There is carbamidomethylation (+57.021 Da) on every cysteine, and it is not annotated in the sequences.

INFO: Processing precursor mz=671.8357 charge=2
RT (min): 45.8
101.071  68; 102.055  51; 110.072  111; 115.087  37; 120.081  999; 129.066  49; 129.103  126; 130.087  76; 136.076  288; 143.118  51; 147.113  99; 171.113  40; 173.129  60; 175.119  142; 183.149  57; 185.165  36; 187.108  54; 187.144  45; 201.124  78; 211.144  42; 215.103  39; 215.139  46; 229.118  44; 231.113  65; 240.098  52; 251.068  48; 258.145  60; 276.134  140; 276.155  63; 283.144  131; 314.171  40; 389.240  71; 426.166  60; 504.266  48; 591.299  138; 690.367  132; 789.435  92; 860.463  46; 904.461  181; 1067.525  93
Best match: GAFYDVVSDIEK
Est. probability: 99%
Other candidates: none found
Elemental formula: C61H91N13O21 | Monoisotopic mass: 1341.6452 Da | Error: +8.6 ppm | Matched intensity: 73% | Cleavages seen: 10 of 11 | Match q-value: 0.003 | Species: Saccharomyces cerevisiae | Cleavage: one end was not made by the enzyme | Order taken from the database: G1-A2
Fragment matches:
- 147.11: y1
- 276.16: y2
- 389.24: y3
- 504.27: y4
- 591.30: y5
- 690.37: y6
- 789.44: y7
- 904.46: y8
- 129.07: b2
- 276.13: b3
- 129.10: y1-18
- 130.09: y1-17
- 258.15: y2-18
- 101.07: a2
- 187.11: internal VS
- 201.12: internal DI-28
- 215.10: internal DV
- 229.12: internal DI
- 314.17: internal DVV
- 426.17: internal FYD
- 102.06: imm(E)
- 120.08: imm(F)
- 136.08: imm(Y)

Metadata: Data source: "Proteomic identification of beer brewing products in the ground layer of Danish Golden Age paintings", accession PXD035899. Recorded for this sample: material: painting ground layer (canvas). Enzymatic digestion was performed using trypsin. Spectra were acquired by HCD fragmentation; the instrument was Q Exactive HF.